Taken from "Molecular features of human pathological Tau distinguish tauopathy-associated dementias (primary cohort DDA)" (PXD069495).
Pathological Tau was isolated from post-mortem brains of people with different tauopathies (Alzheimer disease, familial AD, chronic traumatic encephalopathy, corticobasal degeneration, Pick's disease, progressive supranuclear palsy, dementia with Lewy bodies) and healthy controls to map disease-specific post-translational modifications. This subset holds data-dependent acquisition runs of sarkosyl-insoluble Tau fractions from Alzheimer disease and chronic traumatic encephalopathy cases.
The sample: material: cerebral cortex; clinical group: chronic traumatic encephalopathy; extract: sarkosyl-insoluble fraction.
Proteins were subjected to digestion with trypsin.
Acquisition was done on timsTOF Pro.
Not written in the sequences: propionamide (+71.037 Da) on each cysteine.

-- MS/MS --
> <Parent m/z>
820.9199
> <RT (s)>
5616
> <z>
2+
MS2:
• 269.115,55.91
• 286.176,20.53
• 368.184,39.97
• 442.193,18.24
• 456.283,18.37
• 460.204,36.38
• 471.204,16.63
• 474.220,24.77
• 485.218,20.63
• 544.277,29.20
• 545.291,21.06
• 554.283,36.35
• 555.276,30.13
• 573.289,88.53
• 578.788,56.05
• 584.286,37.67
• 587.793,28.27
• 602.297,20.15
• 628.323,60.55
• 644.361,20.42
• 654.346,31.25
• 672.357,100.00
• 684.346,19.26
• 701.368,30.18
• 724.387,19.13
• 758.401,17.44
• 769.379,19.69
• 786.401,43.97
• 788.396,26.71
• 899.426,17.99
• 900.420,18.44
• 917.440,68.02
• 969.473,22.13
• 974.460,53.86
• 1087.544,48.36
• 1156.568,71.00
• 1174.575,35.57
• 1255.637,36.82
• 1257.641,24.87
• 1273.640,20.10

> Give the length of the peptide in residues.
16 amino acid residues.

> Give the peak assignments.
269.115 -> y2 +SY, 368.184 -> y3 +V, 554.283 -> y5 +SV, 724.387 -> y7 +GI, 969.473 -> y9 +NM, 460.204 -> b5, 573.289 -> b6 +L, 672.357 -> b7 +V, 786.401 -> b8 +N, 917.440 -> b9 +M, 974.460 -> b10 +G, 1087.544 -> b11 +I, 1174.575 -> b12 +S, 1273.640 -> b13 +V, 442.193 -> b5-H2O, 555.276 -> b6-H2O, 654.346 -> b7-H2O, 769.379 -> b8-NH3, 899.426 -> b9-H2O, 900.420 -> b9-NH3, 1156.568 -> b12-H2O, 1255.637 -> b13-H2O, 545.291 -> a6, 644.361 -> a7, 758.401 -> a8, 286.176 -> int. SVV

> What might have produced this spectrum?
VASSDLVNMGISVVSY
Confidence: firm